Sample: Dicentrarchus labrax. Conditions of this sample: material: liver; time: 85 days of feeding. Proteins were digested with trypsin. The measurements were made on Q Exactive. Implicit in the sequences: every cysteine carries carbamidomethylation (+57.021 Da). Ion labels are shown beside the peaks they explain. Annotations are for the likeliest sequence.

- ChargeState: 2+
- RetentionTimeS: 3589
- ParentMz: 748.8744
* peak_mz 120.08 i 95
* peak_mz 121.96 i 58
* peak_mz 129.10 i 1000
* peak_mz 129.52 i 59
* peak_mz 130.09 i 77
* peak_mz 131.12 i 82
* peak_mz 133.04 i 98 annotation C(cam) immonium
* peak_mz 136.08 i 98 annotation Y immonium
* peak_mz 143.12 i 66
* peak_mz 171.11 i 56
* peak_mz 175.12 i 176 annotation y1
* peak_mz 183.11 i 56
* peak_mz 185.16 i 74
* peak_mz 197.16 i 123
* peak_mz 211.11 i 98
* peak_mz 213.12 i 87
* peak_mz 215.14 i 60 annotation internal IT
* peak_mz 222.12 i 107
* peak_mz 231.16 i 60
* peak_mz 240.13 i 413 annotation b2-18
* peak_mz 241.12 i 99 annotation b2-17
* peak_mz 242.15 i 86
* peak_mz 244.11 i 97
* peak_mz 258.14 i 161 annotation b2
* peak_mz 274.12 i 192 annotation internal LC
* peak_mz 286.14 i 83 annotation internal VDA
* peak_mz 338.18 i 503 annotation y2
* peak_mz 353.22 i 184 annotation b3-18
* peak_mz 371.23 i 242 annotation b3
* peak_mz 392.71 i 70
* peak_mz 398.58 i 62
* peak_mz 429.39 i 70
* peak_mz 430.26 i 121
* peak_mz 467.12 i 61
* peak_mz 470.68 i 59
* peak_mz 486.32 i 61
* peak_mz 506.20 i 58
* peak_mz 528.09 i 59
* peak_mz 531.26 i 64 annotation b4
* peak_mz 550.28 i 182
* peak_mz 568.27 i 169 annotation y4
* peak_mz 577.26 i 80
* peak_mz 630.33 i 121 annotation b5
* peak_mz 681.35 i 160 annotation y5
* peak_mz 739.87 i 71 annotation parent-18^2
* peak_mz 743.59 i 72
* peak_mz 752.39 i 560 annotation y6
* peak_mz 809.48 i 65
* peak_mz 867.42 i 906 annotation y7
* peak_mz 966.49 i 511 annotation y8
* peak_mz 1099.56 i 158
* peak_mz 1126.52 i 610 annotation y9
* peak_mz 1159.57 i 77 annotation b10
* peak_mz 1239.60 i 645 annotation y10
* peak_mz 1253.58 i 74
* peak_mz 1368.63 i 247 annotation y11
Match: KELCVDAITEYR (0.99)
Chemical formula: C64H105N17O22S
Precursor error: +0.1 ppm
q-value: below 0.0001
Protein: Histamine N-methyltransferase (LOC127366064, A0A8C4NUR8)
Protein positions: 187-198
Species: Dicentrarchus labrax
Neutral mass: 1495.734 Da